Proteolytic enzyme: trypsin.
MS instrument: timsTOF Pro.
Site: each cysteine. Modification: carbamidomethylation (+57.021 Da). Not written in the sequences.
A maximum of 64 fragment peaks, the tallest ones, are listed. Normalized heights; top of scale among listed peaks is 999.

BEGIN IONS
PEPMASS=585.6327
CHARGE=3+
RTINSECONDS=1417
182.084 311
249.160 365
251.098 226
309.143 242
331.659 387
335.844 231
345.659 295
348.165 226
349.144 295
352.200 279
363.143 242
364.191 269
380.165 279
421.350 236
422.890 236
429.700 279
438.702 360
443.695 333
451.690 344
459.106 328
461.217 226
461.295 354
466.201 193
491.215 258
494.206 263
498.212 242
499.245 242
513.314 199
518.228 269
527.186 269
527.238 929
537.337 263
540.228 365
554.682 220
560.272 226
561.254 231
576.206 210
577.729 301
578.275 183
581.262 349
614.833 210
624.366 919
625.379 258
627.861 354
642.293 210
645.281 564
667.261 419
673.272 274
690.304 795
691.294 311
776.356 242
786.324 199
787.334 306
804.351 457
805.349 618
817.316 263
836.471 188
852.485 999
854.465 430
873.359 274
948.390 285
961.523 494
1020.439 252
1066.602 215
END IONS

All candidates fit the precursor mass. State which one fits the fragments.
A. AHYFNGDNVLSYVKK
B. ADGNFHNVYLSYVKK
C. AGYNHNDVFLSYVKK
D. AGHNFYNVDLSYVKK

D, i.e. AGHNFYNVDLSYVKK. Matched b and y ion counts: 4 for A, 2 for B, 2 for C and 9 for D.

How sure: firm, 99%
Peak labels: b6^2+ (345.659), b4-17 (363.143), LSY internal (364.191), b4 (380.165), b8-17^2+ (443.695), a5 (499.245), b5 (527.238), y4 (537.337), y10^2+ (614.833), y5 (624.366), b6-17 (673.272), b6 (690.304), b7-18 (786.324), b7 (804.351), y7 (852.485)